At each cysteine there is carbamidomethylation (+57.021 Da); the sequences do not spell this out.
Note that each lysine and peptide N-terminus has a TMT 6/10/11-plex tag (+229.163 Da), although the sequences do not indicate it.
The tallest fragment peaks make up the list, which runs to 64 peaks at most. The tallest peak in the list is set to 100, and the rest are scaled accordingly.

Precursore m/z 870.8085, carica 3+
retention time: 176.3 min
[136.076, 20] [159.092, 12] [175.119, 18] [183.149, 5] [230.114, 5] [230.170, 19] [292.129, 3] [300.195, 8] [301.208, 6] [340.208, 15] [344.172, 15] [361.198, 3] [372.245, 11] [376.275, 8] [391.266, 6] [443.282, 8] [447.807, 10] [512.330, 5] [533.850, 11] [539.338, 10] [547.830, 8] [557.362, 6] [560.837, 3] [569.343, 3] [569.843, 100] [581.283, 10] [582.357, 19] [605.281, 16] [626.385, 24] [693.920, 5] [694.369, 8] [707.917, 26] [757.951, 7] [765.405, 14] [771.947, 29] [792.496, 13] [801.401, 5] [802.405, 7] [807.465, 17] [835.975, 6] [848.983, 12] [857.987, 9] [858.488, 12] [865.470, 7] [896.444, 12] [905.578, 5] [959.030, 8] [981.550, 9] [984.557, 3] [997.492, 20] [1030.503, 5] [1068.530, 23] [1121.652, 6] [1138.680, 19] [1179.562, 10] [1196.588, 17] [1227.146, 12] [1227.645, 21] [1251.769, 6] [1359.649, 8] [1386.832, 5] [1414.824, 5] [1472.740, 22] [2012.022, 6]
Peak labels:
- y1, 175.12
- y2, 361.20
- y4, 581.28
- y5, 694.37
- y6, 765.41
- y7, 896.44
- y8, 997.49
- y9, 1068.53
- y10, 1196.59
- y11, 1359.65
- y12, 1472.74
- y17, 2012.02
- b1, 301.21
- b2, 372.25
- b3, 443.28
- b4^2, 300.20
- b8^2, 512.33
- b9, 1138.68
- b9^2, 569.84
- b10, 1251.77
- b10^2, 626.39
- b11, 1414.82
- b11^2, 707.92
- b12^2, 771.95
- b13^2, 807.47
- b14^2, 857.99
- b16^2, 959.03
- y2-17, 344.17
- y10-17, 1179.56
- b4-17, 582.36
- b5-17^2, 340.21
- b6-17, 792.50
- b7-17, 905.58
- b9-17, 1121.65
- b9-18^2, 560.84
- b14-18^2, 848.98
- a11, 1386.83
- internal YQ, 292.13
- immonium Y, 136.08
- immonium W, 159.09
- intact tag, 230.17
- b14^2 M+1, 858.49
Best match: AAARPLLTDLYQATMALGYWR 99%
PTMs: only the fixed ones
Intensity explained: 78%
Source protein: Nicotinate phosphoribosyltransferase (NAPRT, Q6XQN6)
Residues: 11-31

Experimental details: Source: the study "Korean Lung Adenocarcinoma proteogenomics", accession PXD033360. Derived from Homo sapiens. Experimental condition: material: lung tissue; clinical group: never-smoker lung adenocarcinoma without EGFR or ALK alteration; extract: tryptic peptides, high-pH reversed-phase fraction, global proteome; fraction: 3. Proteolysis: trypsin. MS instrument: Q Exactive | fragmentation: HCD.